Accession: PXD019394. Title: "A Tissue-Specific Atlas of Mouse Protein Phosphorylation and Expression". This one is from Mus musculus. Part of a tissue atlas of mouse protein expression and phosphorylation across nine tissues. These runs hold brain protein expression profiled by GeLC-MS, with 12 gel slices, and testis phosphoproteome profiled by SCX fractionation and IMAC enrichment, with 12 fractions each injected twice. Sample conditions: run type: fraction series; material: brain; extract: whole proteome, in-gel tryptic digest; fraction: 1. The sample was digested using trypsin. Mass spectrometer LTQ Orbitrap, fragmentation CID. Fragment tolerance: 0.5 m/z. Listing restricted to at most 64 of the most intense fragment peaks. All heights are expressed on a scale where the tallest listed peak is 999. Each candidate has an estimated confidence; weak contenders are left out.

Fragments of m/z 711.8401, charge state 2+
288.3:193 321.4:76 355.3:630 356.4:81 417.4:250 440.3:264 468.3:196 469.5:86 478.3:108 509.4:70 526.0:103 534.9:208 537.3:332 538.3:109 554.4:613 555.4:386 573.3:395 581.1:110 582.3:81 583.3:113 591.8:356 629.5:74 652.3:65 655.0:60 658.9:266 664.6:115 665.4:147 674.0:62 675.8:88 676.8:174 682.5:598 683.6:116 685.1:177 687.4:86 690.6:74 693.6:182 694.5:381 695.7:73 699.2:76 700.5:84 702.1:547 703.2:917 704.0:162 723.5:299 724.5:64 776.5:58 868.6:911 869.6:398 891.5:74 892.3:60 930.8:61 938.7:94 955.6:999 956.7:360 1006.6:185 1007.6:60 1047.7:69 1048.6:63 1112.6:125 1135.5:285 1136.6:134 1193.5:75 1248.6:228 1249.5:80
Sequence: [-17.0265]-QENLSWQHELR (confident)
PTMs: cyclisation to pyroglutamate on the N-terminus | Bonds covered: 9 of 10 | Source protein: Golgb1 protein (Golgb1, B2RWW2) | Precursor neutral mass: 1421.666 Da
Peak labels:
288.3	y2 +LR
417.4	y3 +E
554.4	y4 +H
682.5	y5 +Q
868.6	y6 +W
955.6	y7 +S
478.3	y7(2+)
534.9	y8(2+) +L
591.8	y9(2+) +N
355.3	b3 +[-17.0265]-QEN
468.3	b4 +L
1006.6	b8
1135.5	b9 +E
1248.6	b10 +L
664.6	y5-H2O
665.4	y5-NH3
938.7	y7-NH3
469.5	y7-H2O(2+)
526.0	y8-H2O(2+)
537.3	b5-H2O
723.5	b6-H2O
440.3	a4
703.2	precursor-H2O(2+)
356.4	b3+i
538.3	b5-H2O+i
683.6	y5+i
869.6	y6+i
956.7	y7+i
1007.6	b8+i
1136.6	b9+i
1249.5	b10+i